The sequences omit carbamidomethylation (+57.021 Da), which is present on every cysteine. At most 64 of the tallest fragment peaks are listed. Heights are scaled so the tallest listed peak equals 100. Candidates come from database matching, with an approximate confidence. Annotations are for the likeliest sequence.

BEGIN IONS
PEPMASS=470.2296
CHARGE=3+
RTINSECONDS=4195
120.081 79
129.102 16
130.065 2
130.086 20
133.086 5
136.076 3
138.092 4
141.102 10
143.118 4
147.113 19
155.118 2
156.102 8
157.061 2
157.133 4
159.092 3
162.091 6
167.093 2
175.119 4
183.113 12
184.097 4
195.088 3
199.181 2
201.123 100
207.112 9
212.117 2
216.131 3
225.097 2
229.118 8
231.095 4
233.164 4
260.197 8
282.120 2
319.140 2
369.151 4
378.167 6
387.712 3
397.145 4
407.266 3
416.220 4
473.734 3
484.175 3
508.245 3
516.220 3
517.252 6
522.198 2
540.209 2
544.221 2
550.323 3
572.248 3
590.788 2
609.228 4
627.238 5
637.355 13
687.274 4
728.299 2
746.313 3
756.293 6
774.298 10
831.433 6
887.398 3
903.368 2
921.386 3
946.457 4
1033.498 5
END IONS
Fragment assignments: immonium F at 120.08, y1-H2O at 129.10, y1-NH3 at 130.09, y1 at 147.11, GH-CO internal at 167.09, GH internal at 195.09, a2 at 201.12, HS internal at 225.10, b2 at 229.12, SE[+14.0157] internal at 231.10, y2 at 260.20, GHS internal at 282.12, SE[+14.0157]F internal at 378.17, y6²⁺ at 387.71, SDGH internal at 397.15, y3 at 407.27, y7²⁺ at 416.22, y8²⁺ at 473.73, y9-H2O²⁺ at 508.25, y9²⁺ at 517.25, y4 at 550.32, y10²⁺ at 590.79, y5 at 637.36, y7 at 831.43, y8 at 946.46, y9 at 1033.50
Possible identities: {"DLFSDGHSE[+14.0157]FLK": "90%"}
Modified residues: methylation on E9
Elemental formula: C64H93N15O21
Monoisotopic mass: 1407.6670 Da
Mass error: -0.1 ppm
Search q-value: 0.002
Protein match: Protein disulfide-isomerase A3 (Pdia3, P27773)
Position in protein: 162-173
Species: Mus musculus
Precursor neutral mass: 1407.667 Da
Order not shown by the fragments: D1-L2

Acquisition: In terms of species, the sample is from Mus musculus. Recorded for this sample: material: prostate; treatment: untreated; time: 8 weeks. For digestion, trypsin was used. The instrument was Q Exactive, and the fragmentation method was HCD.